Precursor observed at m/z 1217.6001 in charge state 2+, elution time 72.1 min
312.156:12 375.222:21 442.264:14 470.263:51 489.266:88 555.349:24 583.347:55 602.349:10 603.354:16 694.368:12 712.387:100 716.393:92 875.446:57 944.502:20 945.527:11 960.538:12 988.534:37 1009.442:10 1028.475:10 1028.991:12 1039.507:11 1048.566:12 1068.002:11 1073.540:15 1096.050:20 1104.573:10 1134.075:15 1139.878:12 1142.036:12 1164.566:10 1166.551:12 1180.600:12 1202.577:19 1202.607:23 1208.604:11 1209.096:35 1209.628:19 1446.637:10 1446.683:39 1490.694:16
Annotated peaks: 375.222 y3, 442.264 a4, 470.263 b4, 489.266 y4, 555.349 a5, 583.347 b5, 602.349 y5, 694.368 b6-H2O, 712.387 b6, 716.393 y6, 875.446 b7, 944.502 y8, 960.538 a8, 988.534 b8, 1039.507 y17++, 1073.540 y9, 1202.577 y10, 1208.604 p-H2O++, 1209.096 p-NH3++, 1446.637 y12, 1490.694 b12
Sequence: [+57.0215]-ALDLLEYIDEEEDININDLK - 75%

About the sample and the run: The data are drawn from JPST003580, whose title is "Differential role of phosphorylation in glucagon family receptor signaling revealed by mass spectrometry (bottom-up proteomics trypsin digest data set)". Sample from Homo sapiens. The sample: strain: FreeStyle 293-F; material: cells; treatment: biotinylated GCGR antagonist; dose: 1 µM; time: 10 min. The sample was digested using trypsin.